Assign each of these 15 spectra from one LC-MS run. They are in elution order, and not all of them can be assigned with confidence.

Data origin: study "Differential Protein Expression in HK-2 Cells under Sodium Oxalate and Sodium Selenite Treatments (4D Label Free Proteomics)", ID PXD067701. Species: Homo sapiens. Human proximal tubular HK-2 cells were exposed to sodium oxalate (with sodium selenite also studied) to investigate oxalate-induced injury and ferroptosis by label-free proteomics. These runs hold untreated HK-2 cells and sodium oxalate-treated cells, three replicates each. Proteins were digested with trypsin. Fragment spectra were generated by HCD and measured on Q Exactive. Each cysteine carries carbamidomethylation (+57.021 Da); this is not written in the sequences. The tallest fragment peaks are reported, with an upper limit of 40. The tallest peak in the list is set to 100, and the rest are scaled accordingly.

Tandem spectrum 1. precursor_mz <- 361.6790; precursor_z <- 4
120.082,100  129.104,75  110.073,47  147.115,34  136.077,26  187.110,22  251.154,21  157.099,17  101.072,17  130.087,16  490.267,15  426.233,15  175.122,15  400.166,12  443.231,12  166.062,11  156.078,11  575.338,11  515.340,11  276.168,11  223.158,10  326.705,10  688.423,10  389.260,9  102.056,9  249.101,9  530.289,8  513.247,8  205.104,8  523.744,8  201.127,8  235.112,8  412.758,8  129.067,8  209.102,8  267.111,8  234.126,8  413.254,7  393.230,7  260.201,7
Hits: unknown
Neutral mass: 1442.687 Da

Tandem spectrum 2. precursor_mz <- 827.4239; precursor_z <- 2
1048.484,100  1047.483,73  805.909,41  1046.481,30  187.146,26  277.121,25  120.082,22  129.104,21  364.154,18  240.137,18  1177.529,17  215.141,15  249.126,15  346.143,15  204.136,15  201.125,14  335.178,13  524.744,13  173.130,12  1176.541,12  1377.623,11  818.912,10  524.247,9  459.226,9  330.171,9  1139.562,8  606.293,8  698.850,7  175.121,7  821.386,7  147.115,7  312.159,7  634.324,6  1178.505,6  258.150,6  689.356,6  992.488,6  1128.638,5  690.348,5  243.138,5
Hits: unknown
Neutral mass: 1652.833 Da

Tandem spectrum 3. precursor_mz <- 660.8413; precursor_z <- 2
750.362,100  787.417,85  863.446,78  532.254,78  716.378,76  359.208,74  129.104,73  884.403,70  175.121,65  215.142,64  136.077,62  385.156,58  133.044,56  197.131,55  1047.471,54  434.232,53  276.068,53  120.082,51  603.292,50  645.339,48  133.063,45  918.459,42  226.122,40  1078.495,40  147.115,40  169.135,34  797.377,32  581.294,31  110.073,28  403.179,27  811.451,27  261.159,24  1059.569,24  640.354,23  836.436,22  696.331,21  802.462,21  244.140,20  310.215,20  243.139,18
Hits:
1. SSSPVIFAGGQDR (prob. 99%)
Calculated mass: 1319.6470 Da; Share of listed intensity explained: 25%; Cleavages seen: 6 of 12; Neutral mass: 1319.668 Da; Residues the ladder does not order: P4-V5, G9-D12
Peak identities: 120.082 is immonium F, 175.121 is y1, 310.215 is internal PVI, 532.254 is y5, 603.292 is y6, 750.362 is y7, 863.446 is y8, 1059.569 is y10

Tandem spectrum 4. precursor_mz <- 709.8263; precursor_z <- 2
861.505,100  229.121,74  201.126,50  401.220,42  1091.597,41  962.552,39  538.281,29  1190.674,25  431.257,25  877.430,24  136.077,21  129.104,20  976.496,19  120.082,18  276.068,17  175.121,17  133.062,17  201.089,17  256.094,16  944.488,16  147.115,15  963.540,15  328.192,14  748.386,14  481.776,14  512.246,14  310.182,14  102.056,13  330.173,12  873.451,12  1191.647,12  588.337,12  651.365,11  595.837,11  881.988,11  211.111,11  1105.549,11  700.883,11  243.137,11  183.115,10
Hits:
1. DCAQATFISYDK (prob. 50%)
2. something unlisted (prob. 50%)
Neutral mass: 1417.638 Da
Peak identities: 120.082 is immonium F, 129.104 is y1-H2O, 136.077 is immonium Y, 147.115 is y1, 276.068 is b2, 873.451 is y7, 944.488 is y8

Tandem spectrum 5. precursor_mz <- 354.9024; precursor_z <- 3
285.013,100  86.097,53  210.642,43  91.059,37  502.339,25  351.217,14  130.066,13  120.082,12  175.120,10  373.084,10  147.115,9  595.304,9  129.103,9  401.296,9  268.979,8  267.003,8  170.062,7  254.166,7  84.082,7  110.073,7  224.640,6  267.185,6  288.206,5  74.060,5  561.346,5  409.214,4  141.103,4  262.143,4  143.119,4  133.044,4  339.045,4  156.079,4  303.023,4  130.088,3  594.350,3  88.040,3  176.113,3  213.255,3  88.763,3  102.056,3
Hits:
1. PRPPITLLR (prob. 98%)
Calculated mass: 1061.6709 Da; Share of listed intensity explained: 30%; Cleavages seen: 7 of 8; Neutral mass: 1061.685 Da; Residues the ladder does not order: P1-R2
Peak identities: 74.060 is immonium T, 86.097 is immonium L/I, 175.120 is y1, 176.113 is b3^2+, 224.640 is b4^2+, 254.166 is b2, 288.206 is y2, 351.217 is b3, 401.296 is y3, 502.339 is y4, 561.346 is b5

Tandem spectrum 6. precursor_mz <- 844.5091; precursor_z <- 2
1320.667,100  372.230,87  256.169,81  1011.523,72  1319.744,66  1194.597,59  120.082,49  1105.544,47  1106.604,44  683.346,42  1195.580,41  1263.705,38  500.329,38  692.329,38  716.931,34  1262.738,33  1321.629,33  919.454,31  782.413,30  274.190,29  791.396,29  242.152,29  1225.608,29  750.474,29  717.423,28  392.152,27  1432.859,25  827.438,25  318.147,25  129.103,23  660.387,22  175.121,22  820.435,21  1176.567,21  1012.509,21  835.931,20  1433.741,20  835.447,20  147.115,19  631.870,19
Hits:
1. AAILGGVDQIHIKPGAK (prob. 90%)
Calculated mass: 1686.9781 Da; Share of listed intensity explained: 33%; Cleavages seen: 7 of 16; Neutral mass: 1687.004 Da; Residues the ladder does not order: A1-I3, G6-I10, H11-I12, P14-A16
Peak identities: 129.103 is y1-H2O, 147.115 is y1, 256.169 is b3, 372.230 is y4, 500.329 is y5, 631.870 is y12^2+, 660.387 is y13^2+, 716.931 is y14^2+, 750.474 is y7, 1262.738 is y12, 1319.744 is y13, 1432.859 is y14

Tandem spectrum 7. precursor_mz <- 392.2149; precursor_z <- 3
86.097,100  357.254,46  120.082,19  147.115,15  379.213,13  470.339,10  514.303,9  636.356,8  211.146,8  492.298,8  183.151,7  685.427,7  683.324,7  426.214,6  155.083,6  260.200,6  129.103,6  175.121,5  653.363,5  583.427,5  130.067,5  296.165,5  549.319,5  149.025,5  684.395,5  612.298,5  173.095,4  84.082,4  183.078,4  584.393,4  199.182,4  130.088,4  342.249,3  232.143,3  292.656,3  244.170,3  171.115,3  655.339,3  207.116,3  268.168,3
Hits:
1. GRPDWAIFGR (prob. 90%)
Calculated mass: 1173.6043 Da; Share of listed intensity explained: 42%; Cleavages seen: 6 of 9; Neutral mass: 1173.623 Da; Residues the ladder does not order: G1-D4
Peak identities: 86.097 is immonium L/I, 120.082 is immonium F, 175.121 is y1, 232.143 is y2, 379.213 is y3, 426.214 is b4, 492.298 is y4, 612.298 is b5

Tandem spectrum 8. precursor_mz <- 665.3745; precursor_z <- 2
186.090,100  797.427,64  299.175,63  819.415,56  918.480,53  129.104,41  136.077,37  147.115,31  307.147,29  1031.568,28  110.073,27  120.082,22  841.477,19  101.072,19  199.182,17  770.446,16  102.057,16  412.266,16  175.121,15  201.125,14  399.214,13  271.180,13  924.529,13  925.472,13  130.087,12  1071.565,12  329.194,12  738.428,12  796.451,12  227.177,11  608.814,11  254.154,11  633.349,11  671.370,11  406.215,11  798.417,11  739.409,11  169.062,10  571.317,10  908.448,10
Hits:
1. ANILVGENLVCK (prob. 99%)
Calculated mass: 1328.7122 Da; Share of listed intensity explained: 58%; Cleavages seen: 8 of 11; Neutral mass: 1328.734 Da; Residues the ladder does not order: A1-N2, G6-E7, N8-L9
Peak identities: 102.057 is immonium E, 129.104 is y1-H2O, 130.087 is y1-NH3, 147.115 is y1, 169.062 is b2-NH3, 186.090 is b2, 199.182 is internal IL-CO, 227.177 is internal IL, 271.180 is a3, 299.175 is b3, 307.147 is y2, 406.215 is y3, 412.266 is b4, 633.349 is y5, 819.415 is y7, 918.480 is y8, 924.529 is b9, 1031.568 is y9

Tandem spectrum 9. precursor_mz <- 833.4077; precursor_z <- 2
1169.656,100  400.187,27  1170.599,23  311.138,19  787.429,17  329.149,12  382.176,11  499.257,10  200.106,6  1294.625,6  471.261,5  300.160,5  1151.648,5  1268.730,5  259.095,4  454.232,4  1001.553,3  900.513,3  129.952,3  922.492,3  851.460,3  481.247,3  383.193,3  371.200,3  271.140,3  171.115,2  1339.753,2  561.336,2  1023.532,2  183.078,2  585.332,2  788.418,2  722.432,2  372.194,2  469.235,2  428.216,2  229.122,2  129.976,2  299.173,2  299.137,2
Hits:
1. EEIPDETMVIGNYR (prob. 30%)
2. something unlisted (prob. 70%)
Neutral mass: 1664.801 Da
Peak identities: 259.095 is b2, 469.235 is b4, 1294.625 is y11

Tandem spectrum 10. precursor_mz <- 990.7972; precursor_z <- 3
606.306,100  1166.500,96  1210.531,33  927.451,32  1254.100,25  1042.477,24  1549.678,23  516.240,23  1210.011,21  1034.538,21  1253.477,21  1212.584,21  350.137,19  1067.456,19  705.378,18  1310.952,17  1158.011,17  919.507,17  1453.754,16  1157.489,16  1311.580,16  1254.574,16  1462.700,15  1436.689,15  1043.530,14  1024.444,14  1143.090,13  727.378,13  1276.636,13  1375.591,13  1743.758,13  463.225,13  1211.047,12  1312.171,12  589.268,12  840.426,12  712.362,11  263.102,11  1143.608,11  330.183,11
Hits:
1. MKPTHTMVNCWFCNQDTLVPYGNR picked at isotope +1 (prob. 60%)
2. something unlisted (prob. 40%)
Neutral mass: 2969.370 Da (M+1 peak)
Peak identities: 606.306 is y5, 705.378 is y6, 919.507 is y8, 1034.538 is y9, 1067.456 is b17-H2O^2+, 1276.636 is y11, 1436.689 is y12

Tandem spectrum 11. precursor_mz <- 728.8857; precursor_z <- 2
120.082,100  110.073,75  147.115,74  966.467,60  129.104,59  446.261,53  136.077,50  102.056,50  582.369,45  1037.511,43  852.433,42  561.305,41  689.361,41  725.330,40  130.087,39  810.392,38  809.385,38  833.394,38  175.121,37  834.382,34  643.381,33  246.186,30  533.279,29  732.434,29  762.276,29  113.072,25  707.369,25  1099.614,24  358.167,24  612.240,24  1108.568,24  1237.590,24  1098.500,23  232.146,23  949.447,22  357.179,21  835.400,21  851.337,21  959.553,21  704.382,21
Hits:
1. [+43.0058]-DTTHNLPEFIVK (prob. 30%)
2. something unlisted (prob. 70%)
Neutral mass: 1455.757 Da
Peak identities: 102.056 is immonium E, 110.073 is immonium H, 120.082 is immonium F, 129.104 is y1-H2O, 130.087 is y1-NH3, 147.115 is y1, 246.186 is y2, 612.240 is b5, 725.330 is b6, 732.434 is y6, 959.553 is y8, 1098.500 is b9

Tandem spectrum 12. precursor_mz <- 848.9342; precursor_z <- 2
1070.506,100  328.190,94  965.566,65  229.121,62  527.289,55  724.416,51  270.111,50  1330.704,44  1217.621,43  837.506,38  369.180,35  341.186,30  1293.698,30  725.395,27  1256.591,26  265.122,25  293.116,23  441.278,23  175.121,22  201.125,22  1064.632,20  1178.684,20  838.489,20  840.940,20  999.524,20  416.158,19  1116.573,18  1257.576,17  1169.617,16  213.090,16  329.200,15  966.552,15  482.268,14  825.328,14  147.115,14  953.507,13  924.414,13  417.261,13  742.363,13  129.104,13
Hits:
1. DIVLWPTCHDDVVK (prob. 80%)
2. something unlisted (prob. 20%)
Neutral mass: 1695.854 Da
Peak identities: 129.104 is y1-H2O, 147.115 is y1, 201.125 is a2, 229.121 is b2, 328.190 is b3, 441.278 is b4, 724.416 is b6, 1070.506 is y9, 1256.591 is y10

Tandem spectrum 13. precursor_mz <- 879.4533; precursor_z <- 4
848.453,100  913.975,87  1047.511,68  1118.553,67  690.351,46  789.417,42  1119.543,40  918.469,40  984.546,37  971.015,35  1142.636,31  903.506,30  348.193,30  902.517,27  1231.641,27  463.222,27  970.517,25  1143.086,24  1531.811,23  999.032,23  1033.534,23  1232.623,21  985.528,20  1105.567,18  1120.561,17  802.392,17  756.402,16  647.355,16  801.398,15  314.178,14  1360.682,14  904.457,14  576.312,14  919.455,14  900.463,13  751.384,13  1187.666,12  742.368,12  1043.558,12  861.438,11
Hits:
1. TIGTKPVAHIDQFTADMLGSAELAEEVNLN[+0.9840]GSGK (prob. 90%)
Calculated mass: 3513.7297 Da; Share of listed intensity explained: 63%; Cleavages seen: 14 of 33; Neutral mass: 3513.784 Da; Residues the ladder does not order: T1-D16, S20-A21, G31-K34
Peak identities: 314.178 is internal AEL, 348.193 is y4, 463.222 is y5, 576.312 is y6, 647.355 is b18^3+, 690.351 is y7, 789.417 is y8, 848.453 is b16^2+, 900.463 is y9-H2O, 913.975 is b17^2+, 918.469 is y9, 970.517 is b18^2+, 971.015 is b18^2+ isotope, 999.032 is b19^2+, 1033.534 is b20-H2O^2+, 1047.511 is y10, 1118.553 is y11, 1231.641 is y12, 1360.682 is y13

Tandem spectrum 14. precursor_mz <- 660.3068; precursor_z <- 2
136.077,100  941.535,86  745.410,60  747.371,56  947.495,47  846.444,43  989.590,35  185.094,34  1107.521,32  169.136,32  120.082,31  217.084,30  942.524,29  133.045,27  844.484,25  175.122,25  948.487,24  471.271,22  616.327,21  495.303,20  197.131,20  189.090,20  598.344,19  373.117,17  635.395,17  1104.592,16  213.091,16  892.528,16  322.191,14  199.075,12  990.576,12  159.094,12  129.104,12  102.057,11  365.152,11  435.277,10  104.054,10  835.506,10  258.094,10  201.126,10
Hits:
1. DPCTVMFFFR (prob. 99%)
Calculated mass: 1318.5839 Da; Share of listed intensity explained: 35%; Cleavages seen: 7 of 9; Neutral mass: 1318.599 Da; Residues the ladder does not order: D1-P2
Peak identities: 104.054 is immonium M, 120.082 is immonium F, 133.045 is immonium C(cam), 175.122 is y1, 185.094 is a2, 213.091 is b2, 322.191 is y2, 373.117 is b3, 616.327 is y4, 747.371 is y5, 846.444 is y6, 947.495 is y7, 1107.521 is y8

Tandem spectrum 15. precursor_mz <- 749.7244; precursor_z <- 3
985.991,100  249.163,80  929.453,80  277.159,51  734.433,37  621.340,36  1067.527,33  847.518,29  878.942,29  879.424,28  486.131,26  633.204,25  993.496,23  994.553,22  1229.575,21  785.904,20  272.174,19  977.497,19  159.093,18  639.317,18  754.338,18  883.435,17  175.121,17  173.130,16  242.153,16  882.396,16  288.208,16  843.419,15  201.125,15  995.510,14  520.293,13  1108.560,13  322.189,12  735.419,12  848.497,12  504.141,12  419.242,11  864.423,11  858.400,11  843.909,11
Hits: unidentified
Neutral mass: 2246.151 Da